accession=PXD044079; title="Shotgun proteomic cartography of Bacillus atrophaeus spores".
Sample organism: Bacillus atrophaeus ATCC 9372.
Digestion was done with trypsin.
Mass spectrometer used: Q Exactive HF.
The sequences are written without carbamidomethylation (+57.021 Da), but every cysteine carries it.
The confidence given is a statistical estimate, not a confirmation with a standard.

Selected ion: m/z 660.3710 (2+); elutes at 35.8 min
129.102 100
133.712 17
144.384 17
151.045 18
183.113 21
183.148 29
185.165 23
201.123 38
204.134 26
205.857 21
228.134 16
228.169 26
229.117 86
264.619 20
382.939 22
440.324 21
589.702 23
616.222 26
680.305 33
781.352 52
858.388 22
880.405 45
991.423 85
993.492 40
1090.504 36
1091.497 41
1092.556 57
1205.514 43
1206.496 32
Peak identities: 204.134 [y2]; 680.305 [y8]; 781.352 [y9]; 880.405 [y10]; 993.492 [y11]; 1092.556 [y12]; 228.169 [b2]; 440.324 [b4]; 129.102 [y1-H2O]
Match: KVVIVTGGSSGMGK
Match confidence: 0.90
Elemental formula: C56H102N16O18S
Calculated mass: 1318.7279 Da
Bonds covered: 6 of 13
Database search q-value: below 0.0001
Protein: Short chain dehydrogenase (BATR1942_04800, A0ABN3Z8U5)
Position in protein: 4-17
Neutral mass: 1318.727 Da